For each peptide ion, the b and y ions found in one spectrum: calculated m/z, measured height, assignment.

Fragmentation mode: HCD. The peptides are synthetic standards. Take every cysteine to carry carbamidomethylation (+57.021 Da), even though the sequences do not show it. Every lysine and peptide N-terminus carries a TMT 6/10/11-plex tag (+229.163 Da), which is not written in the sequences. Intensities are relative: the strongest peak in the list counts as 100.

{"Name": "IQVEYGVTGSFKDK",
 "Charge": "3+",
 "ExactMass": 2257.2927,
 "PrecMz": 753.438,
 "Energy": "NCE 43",
 "peaks": [[343.254, 87, "b1"], [376.276, 96, "y1"], [424.784, 2, "y3++"], [471.313, 100, "b2"], [491.303, 25, "y2"], [498.318, 3, "y4++"], [541.834, 2, "y5++"], [570.381, 34, "b3"], [620.869, 6, "y7++"], [670.403, 3, "y8++"], [698.914, 2, "y9++"], [699.424, 51, "b4"], [780.445, 3, "y10++"], [844.967, 2, "y11++"], [848.561, 5, "y3"], [862.487, 10, "b5"], [884.506, 2, "b12++"], [894.501, 2, "y12++"], [919.509, 20, "b6"], [942.019, 2, "b13++"], [995.629, 4, "y4"], [1018.577, 5, "b7"], [1082.661, 3, "y5"], [1139.682, 3, "y6"], [1240.730, 8, "y7"]]}

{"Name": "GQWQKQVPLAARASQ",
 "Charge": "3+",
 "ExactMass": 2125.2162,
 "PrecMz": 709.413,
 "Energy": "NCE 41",
 "peaks": [[287.192, 20, "b1"], [415.250, 39, "b2"], [461.247, 9, "y4"], [532.284, 13, "y5"], [543.827, 48, "b5++"], [601.330, 19, "b3"], [603.321, 20, "y6"], [607.856, 100, "b6++"], [657.390, 51, "b7++"], [699.425, 3, "y11++"], [705.917, 4, "b8++"], [716.405, 11, "y7"], [729.388, 23, "b4"], [762.459, 15, "b9++"], [797.977, 7, "b10++"], [813.458, 93, "y8"], [833.496, 3, "b11++"], [856.494, 3, "y13++"], [912.526, 18, "y9"], [1040.585, 13, "y10"], [1214.705, 3, "b6"]]}

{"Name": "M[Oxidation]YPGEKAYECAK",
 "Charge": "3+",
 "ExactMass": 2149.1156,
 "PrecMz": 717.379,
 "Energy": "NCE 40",
 "peaks": [[376.276, 42, "y1"], [377.206, 33, "b1"], [447.313, 32, "y2"], [540.269, 10, "b2"], [590.825, 3, "b6++"], [607.344, 55, "y3"], [626.344, 1, "b7++"], [664.376, 26, "y7++"], [728.897, 13, "y8++"], [736.386, 41, "y4"], [757.408, 13, "y9++"], [805.934, 100, "y10++"], [823.386, 2, "b5"], [887.466, 37, "y11++"], [899.449, 48, "y5"], [970.487, 42, "y6"], [1513.808, 3, "y9"], [1610.861, 3, "y10"], [1774.854, 14, "b11"]]}

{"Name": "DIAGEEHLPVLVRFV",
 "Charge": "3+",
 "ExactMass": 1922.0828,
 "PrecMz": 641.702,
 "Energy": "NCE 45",
 "peaks": [[265.155, 7, "y2"], [345.197, 54, "b1"], [421.256, 10, "y3"], [458.281, 40, "b2"], [491.246, 20, "b7++"], [520.324, 7, "y4"], [529.318, 42, "b3"], [586.340, 45, "b4"], [633.408, 18, "y5"], [715.382, 100, "b5"], [732.477, 13, "y6"], [829.529, 82, "y7"], [844.425, 91, "b6"], [942.614, 8, "y8"], [981.484, 2, "b7"]]}

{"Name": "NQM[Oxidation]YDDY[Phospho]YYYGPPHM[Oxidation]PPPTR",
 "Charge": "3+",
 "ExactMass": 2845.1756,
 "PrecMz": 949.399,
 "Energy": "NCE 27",
 "peaks": [[175.119, 8, "y1"], [344.213, 4, "b1"], [373.219, 5, "y3"], [426.213, 2, "y7++"], [470.272, 10, "y4"], [472.272, 3, "b2"], [474.740, 3, "y8++"], [523.266, 73, "y9++"], [551.777, 58, "y10++"], [567.325, 100, "y5"], [619.307, 4, "b3"], [633.308, 20, "y11++"], [714.360, 14, "y6"], [714.840, 7, "y12++"], [782.370, 4, "b4"], [796.372, 4, "y13++"], [851.419, 4, "y7"], [897.397, 11, "b5"], [917.887, 9, "y14++"], [948.472, 14, "y8"], [975.400, 6, "y15++"], [1012.424, 17, "b6"], [1045.525, 15, "y9"], [1066.919, 21, "b14++"], [1102.546, 20, "y10"], [1114.445, 3, "y17++"], [1140.436, 41, "b15++"], [1187.963, 2, "y18++"], [1188.963, 2, "b16++"], [1255.454, 12, "b7"], [1265.609, 6, "y11"], [1418.517, 11, "b8"], [1428.673, 3, "y12"], [1581.581, 5, "b9"], [1744.644, 6, "b10"], [1801.665, 11, "b11"]]}

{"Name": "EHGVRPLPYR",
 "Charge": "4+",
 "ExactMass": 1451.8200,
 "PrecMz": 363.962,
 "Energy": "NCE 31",
 "peaks": [[175.119, 33, "y1"], [218.121, 8, "y3++"], [248.639, 26, "b2++"], [270.159, 12, "b5+++"], [277.150, 8, "b3++"], [302.510, 15, "b6+++"], [323.190, 2, "y5++"], [326.684, 3, "b4++"], [338.182, 21, "y2"], [340.205, 7, "b7+++"], [359.213, 59, "b1"], [365.545, 12, "y9+++"], [401.240, 4, "y6++"], [404.735, 10, "b5++"], [435.235, 53, "y3"], [450.774, 13, "y7++"], [453.261, 7, "b6++"], [479.285, 100, "y8++"], [509.803, 19, "b7++"], [547.815, 5, "y9++"], [548.319, 7, "y4"], [553.293, 6, "b3"], [645.372, 27, "y5"], [652.362, 3, "b4"], [801.473, 2, "y6"]]}

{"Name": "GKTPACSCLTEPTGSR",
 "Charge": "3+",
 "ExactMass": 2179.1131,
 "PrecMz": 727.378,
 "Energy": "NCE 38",
 "peaks": [[175.119, 43, "y1"], [259.140, 5, "y5++"], [262.151, 5, "y2"], [287.192, 10, "b1"], [319.172, 11, "y3"], [322.728, 8, "b2++"], [373.252, 26, "b3++"], [420.220, 7, "y4"], [421.779, 3, "b4++"], [457.297, 24, "b5++"], [517.273, 100, "y5"], [537.312, 23, "b6++"], [580.829, 15, "b7++"], [644.450, 10, "b2"], [646.315, 11, "y6"], [660.844, 28, "b8++"], [717.386, 7, "b9++"], [745.497, 9, "b3"], [747.363, 25, "y7"], [767.910, 5, "b10++"], [832.431, 3, "b11++"], [860.447, 13, "y8"], [913.587, 4, "b5"], [1003.508, 5, "b15++"], [1020.478, 11, "y9"], [1107.510, 12, "y10"], [1160.650, 2, "b7"], [1267.541, 7, "y11"], [1338.578, 4, "y12"], [1435.630, 16, "y13"], [1536.678, 2, "y14"]]}

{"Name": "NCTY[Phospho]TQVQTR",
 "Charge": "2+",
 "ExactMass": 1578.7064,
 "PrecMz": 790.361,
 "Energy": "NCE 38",
 "peaks": [[175.119, 100, "y1"], [276.167, 33, "y2"], [344.213, 51, "b1"], [404.225, 31, "y3"], [503.294, 15, "y4"], [504.244, 20, "b2"], [605.291, 23, "b3"], [848.321, 21, "b4"], [949.369, 18, "b5"], [1077.427, 46, "b6"], [1176.496, 23, "b7"], [1236.508, 14, "y9"]]}

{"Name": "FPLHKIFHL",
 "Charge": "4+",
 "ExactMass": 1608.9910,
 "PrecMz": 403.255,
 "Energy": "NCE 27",
 "peaks": [[132.102, 16, "y1"], [269.161, 23, "y2"], [341.882, 25, "y6+++"], [361.236, 57, "b5+++"], [362.721, 17, "b4++"], [377.239, 100, "b1"], [398.930, 53, "b6+++"], [411.927, 4, "y8+++"], [416.229, 7, "y3"], [443.789, 40, "y5++"], [447.953, 34, "b7+++"], [474.291, 8, "b2"], [493.639, 27, "b8+++"], [512.319, 67, "y6++"], [529.313, 11, "y4"], [541.350, 13, "b5++"], [568.861, 5, "y7++"], [587.375, 59, "b3"], [597.892, 18, "b6++"], [617.387, 3, "y8++"], [671.426, 35, "b7++"]]}